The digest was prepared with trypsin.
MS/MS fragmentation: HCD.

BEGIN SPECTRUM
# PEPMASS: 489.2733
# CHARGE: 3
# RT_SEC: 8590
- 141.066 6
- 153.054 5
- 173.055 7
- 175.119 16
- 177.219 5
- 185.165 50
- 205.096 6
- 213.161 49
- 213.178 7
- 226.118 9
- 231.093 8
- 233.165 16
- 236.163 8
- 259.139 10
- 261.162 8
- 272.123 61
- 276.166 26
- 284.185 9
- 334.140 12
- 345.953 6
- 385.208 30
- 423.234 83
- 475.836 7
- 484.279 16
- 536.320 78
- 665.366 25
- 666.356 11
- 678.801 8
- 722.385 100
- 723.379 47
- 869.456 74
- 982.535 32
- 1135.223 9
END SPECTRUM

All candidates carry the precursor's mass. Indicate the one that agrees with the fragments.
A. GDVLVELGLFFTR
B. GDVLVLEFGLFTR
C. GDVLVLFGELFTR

C, GDVLVLFGELFTR. A count of matched b and y ions gives 8 for A, 10 for B and 12 for C.

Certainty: high
Fragment assignments: 175.119 y(1) +R; 276.166 y(2) +T; 423.234 y(3) +F; 536.320 y(4) +L; 665.366 y(5) +E; 722.385 y(6) +G; 869.456 y(7) +F; 982.535 y(8) +L; 173.055 b(2) +GD; 272.123 b(3) +V; 385.208 b(4) +L; 484.279 b(5) +V; 259.139 y(2)-NH3; 185.165 internal VL-CO; 205.096 internal FG; 213.161 internal VL; 233.165 internal LF-CO; 261.162 internal LF; 334.140 internal FGE